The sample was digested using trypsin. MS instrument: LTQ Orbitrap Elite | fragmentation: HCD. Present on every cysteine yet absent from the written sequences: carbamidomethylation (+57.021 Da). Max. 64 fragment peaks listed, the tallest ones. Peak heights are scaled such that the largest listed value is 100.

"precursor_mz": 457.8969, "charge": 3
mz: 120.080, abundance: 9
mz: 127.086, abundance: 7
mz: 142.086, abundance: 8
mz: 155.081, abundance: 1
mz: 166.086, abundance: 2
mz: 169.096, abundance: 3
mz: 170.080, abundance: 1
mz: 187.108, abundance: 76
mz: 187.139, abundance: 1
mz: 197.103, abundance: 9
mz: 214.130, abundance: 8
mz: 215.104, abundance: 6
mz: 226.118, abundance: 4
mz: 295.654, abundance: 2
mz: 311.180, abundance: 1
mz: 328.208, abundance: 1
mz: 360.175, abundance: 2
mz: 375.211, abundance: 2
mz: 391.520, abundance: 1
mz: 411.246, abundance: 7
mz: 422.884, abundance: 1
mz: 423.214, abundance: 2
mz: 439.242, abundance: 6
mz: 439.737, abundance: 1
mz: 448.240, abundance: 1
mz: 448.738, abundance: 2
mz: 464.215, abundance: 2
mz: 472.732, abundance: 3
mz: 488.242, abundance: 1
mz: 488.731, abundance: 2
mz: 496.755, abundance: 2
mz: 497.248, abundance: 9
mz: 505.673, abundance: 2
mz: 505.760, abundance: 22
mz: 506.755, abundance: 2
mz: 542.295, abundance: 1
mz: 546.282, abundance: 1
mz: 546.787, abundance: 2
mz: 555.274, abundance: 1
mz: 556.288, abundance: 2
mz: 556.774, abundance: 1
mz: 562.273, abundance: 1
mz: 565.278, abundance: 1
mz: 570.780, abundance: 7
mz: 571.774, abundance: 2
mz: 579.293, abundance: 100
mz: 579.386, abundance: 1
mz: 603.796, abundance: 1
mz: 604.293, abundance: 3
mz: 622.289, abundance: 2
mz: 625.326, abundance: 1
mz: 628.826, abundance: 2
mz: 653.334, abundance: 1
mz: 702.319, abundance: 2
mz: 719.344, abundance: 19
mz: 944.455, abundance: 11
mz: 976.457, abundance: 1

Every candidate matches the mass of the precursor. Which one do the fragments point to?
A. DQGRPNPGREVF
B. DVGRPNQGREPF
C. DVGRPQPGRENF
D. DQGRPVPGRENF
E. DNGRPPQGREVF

Option: C; peptide: DVGRPQPGRENF. Matched b and y fragment ions: 3 for A, 8 for B, 13 for C, 9 for D and 3 for E.

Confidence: 0.99
Fragment ions: 120.080 [imm F] | 127.086 [internal PG-CO] | 155.081 [internal PG] | 166.086 [y1] | 187.108 [a2] | 214.130 [internal GR] | 215.104 [b2] | 226.118 [internal PQ] | 311.180 [internal GRP] | 360.175 [y6++] | 439.242 [internal GRPQ] | 464.215 [y8-NH3++] | 472.732 [y8++] | 546.787 [b10++] | 565.278 [y4] | 570.780 [y10-NH3++] | 579.293 [y10++] | 603.796 [b11++] | 622.289 [y5] | 628.826 [y11++] | 653.334 [b6] | 702.319 [y6-NH3] | 719.344 [y6] | 944.455 [y8]